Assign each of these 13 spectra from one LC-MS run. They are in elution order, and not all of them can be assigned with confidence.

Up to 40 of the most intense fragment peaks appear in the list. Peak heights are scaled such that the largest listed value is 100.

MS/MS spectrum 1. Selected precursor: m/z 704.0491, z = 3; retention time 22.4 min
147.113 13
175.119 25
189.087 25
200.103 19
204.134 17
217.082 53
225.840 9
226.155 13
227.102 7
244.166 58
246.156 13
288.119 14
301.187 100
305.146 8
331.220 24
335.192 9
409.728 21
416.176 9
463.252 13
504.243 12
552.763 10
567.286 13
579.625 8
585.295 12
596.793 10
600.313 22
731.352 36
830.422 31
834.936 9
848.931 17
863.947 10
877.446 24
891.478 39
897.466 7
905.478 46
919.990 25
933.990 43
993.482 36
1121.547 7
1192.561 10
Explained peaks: none
Proposed peptides: unidentified

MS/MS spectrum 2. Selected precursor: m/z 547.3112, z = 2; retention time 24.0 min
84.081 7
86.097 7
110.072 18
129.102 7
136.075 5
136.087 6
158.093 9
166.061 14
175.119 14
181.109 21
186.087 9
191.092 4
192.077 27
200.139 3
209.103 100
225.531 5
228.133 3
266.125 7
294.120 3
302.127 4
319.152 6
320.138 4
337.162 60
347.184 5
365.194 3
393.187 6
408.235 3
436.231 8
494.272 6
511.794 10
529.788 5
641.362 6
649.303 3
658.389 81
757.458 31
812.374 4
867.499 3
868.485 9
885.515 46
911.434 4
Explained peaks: none
Proposed peptides: unidentified

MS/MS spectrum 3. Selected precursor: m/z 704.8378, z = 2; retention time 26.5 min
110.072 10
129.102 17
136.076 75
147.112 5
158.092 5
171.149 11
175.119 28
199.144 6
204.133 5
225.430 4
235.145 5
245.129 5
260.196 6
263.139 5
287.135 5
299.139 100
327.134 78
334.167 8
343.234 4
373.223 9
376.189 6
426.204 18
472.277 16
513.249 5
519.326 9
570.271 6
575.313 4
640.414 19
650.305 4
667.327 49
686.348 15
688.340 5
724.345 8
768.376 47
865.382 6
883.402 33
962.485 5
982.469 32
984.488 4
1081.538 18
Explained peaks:
mz,ion
110.072,H immonium
136.076,Y immonium
158.092,y1-NH3
171.149,int. VV-CO
175.119,y1
199.144,int. VV
235.145,int. YV-CO
263.139,int. YV
299.139,a2
327.134,b2
334.167,y6++
426.204,b3
513.249,y4
570.271,y5
650.305,y6-NH3
667.327,y6
768.376,y7
865.382,y8-H2O
883.402,y8
982.469,y9
1081.538,y10
Proposed peptides:
1. YYVVDTPGHNSR via the M+1 peak (99%)
Monoisotopic mass: 1406.6579 Da
Organism: Streptomyces peucetius

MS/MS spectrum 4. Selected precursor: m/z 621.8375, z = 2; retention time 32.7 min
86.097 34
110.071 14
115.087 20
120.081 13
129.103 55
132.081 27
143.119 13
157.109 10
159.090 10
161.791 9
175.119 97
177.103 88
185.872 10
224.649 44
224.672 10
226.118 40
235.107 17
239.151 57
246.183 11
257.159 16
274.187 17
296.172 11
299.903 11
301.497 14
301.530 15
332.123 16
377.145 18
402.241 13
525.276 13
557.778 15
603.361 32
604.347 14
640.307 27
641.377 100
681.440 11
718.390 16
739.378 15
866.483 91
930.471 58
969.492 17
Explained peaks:
mz,ion
129.103,a1
157.109,y1-H2O
175.119,y1
257.159,y2-NH3
274.187,y2
296.172,b2-NH3
525.276,b4
603.361,y5
640.307,b5
718.390,y6
739.378,b6
930.471,y8
Proposed peptides:
1. [+57.0215]-VRPDDVVMVR (70%)

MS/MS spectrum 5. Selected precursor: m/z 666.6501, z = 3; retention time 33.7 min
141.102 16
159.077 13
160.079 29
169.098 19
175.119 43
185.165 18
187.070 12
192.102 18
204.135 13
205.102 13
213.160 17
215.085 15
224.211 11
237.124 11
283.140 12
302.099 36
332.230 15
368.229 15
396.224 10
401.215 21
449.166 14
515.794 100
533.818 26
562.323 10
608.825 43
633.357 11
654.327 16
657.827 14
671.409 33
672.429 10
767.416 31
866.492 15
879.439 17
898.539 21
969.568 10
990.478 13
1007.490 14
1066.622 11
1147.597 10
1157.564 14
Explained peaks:
mz,ion
204.135,y2
205.102,a2
215.085,b2-H2O
332.230,y3
562.323,y5
633.357,y6
990.478,y9
Proposed peptides:
1. MTEFQQELNDQATEKGK via the M+1 peak (90%)
Monoisotopic mass: 1995.9208 Da

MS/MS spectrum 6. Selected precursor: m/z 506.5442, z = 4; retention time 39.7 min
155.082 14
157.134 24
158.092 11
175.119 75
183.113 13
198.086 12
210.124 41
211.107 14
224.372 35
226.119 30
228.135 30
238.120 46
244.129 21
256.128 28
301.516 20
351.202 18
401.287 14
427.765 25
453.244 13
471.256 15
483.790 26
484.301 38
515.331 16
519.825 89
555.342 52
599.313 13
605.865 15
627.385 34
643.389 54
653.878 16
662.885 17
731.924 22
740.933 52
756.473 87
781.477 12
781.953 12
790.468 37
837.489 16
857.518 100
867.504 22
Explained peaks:
mz,ion
158.092,y1-NH3
175.119,y1
244.129,int. DK
401.287,y3
427.765,y7++
484.301,y8++
519.825,y9++
555.342,y10++
599.313,b7
605.865,y11++
627.385,y5
653.878,y12-H2O++
662.885,y12++
731.924,y14-H2O++
740.933,y14++
781.953,y15-NH3++
790.468,y15++
837.489,y7-NH3
Proposed peptides:
1. AGADKVGVNTAAIARPELIR via the M+1 peak (99%)
Monoisotopic mass: 2021.1382 Da
Organism: Streptomyces peucetius

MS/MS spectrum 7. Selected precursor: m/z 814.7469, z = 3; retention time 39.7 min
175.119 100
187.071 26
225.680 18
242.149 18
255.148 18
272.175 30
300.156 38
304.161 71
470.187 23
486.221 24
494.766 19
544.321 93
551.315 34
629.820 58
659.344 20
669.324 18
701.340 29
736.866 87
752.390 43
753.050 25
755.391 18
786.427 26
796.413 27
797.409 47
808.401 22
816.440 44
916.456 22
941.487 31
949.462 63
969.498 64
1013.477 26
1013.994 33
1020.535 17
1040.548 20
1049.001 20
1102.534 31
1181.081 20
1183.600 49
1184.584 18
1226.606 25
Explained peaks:
mz,ion
175.119,y1
187.071,b2
242.149,int. AVA
300.156,b3
544.321,y5
629.820,y11++
659.344,y6
736.866,y13++
752.390,y20+++
808.401,parent-H2O+++
916.456,y8
949.462,b17++
969.498,b9
1013.477,b18++
1049.001,b19++
1102.534,y10
1183.600,b11
Proposed peptides:
1. GEIVVERADVDRGEAWDQAVAR via the M+1 peak (99%)
Monoisotopic mass: 2440.2095 Da

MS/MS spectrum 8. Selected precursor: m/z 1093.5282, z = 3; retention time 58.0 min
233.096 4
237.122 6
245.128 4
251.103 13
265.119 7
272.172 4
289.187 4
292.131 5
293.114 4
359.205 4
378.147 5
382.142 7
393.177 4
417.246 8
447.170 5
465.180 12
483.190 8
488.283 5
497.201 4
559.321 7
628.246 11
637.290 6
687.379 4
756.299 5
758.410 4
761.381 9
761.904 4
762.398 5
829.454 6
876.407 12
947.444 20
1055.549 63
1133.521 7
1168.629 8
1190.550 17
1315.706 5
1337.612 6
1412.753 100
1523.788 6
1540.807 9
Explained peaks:
mz,ion
289.187,y3
417.246,y5
488.283,y6
497.201,int. YEFG
559.321,y7
637.290,int. PTETAH
761.381,y9
876.407,y10
947.444,y11
1133.521,y12
1190.550,y13
1337.612,y14
Proposed peptides:
1. TLPTETAHPELEGLGTYEFGWADSDAAGAAAK via the M+2 peak (90%)
Monoisotopic mass: 3275.5259 Da

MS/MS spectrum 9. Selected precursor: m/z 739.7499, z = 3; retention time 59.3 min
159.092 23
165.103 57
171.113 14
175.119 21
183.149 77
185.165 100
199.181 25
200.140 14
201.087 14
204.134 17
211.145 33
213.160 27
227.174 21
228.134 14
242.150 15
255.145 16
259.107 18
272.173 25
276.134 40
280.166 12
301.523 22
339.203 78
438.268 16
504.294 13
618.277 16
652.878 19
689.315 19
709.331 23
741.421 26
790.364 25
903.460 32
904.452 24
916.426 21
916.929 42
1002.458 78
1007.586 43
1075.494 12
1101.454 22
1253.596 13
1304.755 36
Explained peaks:
mz,ion
204.134,y1
259.107,b2-NH3
276.134,b2
504.294,y8++
652.878,y11++
1007.586,y8
1304.755,y11
Proposed peptides:
1. FQPIQVAEPSLPHTIEILK[+57.0215] (30%)
2. FQPIQVAEPSLPH[+57.0215]TIEILK (5%)

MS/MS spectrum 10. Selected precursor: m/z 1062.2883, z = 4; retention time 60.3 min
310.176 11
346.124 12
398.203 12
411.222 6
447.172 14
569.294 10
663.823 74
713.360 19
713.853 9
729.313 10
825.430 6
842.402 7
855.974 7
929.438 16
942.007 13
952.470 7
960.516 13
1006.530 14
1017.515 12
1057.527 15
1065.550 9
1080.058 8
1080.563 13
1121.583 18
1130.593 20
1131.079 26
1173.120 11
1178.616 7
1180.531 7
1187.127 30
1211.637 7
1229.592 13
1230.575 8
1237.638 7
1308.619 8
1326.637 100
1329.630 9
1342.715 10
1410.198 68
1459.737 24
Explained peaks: none
Proposed peptides: unidentified

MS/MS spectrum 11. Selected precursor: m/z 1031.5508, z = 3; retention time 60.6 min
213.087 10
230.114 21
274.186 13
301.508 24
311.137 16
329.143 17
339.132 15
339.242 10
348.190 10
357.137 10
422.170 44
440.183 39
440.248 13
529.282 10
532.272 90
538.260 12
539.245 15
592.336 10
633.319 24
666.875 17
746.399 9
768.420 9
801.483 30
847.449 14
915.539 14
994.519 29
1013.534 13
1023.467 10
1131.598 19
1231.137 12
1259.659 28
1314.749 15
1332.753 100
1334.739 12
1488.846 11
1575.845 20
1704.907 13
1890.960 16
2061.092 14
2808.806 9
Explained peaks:
mz,ion
213.087,b2-NH3
230.114,b2
329.143,int. PSSG
348.190,y4
357.137,b4-NH3
532.272,y6
633.319,y7
666.875,y13++
746.399,y8
847.449,y9
994.519,y10
1013.534,b11-H2O
1259.659,y26++
1314.749,y13-H2O
1332.753,y13
1488.846,y15
1575.845,y16
1704.907,y17
1890.960,y19
2061.092,y21
Proposed peptides:
1. QTGSTVGSITVAVDAESGVPLKFTLTPSSGGK via the M+1 peak (90%)
Monoisotopic mass: 3090.6085 Da

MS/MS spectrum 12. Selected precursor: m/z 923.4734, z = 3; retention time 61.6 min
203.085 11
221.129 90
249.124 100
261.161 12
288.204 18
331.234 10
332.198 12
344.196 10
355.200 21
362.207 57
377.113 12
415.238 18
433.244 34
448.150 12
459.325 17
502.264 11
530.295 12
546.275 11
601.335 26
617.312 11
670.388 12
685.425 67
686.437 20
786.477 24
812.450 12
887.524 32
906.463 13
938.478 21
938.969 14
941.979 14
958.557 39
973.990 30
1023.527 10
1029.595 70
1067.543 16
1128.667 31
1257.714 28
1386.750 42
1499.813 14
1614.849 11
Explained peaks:
mz,ion
203.085,int. AM
221.129,a2
249.124,b2
261.161,int. FL
331.234,y3
332.198,int. FLA
344.196,b3-H2O
355.200,int. PEK
362.207,b3
377.113,int. GGM[+15.9949]D
415.238,b4-H2O
433.244,b4
459.325,y4
546.275,b5-H2O
617.312,b6-H2O
685.425,y6
786.477,y7
887.524,y8
938.478,y18++
958.557,y9
973.990,y19++
1023.527,y20++
1029.595,y10
1128.667,y11
1257.714,y12
1386.750,y13
1499.813,y14
1614.849,y15
Proposed peptides:
1. TFLAMASVAGGM[+15.9949]DIEEVAATTPEKLAK via the M+1 peak (99%)
Monoisotopic mass: 2766.3820 Da
Organism: Streptomyces peucetius

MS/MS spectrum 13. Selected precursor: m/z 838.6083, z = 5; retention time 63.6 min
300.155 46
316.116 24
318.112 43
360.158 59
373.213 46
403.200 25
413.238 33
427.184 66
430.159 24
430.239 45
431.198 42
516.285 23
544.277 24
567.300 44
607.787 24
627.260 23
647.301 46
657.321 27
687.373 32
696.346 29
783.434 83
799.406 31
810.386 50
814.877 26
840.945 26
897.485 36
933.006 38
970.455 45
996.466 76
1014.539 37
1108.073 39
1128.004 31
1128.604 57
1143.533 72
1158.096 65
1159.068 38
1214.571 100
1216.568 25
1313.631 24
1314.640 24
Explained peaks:
mz,ion
300.155,int. DAL
316.116,int. DEA
318.112,int. MDA
360.158,b3
373.213,y3
403.200,a4
427.184,int. PDVD
430.239,y4
431.198,b4
516.285,a5
544.277,b5
567.300,y5
607.787,y10++
627.260,int. PDVDEA
647.301,y17+++
657.321,y11++
696.346,y6
810.386,y7
814.877,y14++
970.455,y17++
996.466,y8
1128.004,y20++
1143.533,y9
1214.571,y10
1313.631,y11
1314.640,y11 isotope
Proposed peptides:
1. LMDALPSGSHLALSHTITSPSMPDVDEAVAFWNEHGTPR via the M+2 peak (90%)
Monoisotopic mass: 4185.9888 Da

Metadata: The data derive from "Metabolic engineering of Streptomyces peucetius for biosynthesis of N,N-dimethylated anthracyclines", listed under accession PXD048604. The sample under study is from Streptomyces peucetius subsp. caesius. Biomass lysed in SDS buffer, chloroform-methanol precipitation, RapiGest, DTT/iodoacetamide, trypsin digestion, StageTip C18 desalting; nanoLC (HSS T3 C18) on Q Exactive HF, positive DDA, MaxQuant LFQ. The proteins had been digested by trypsin. Peptides were fragmented with HCD and the spectra were recorded on Q Exactive HF.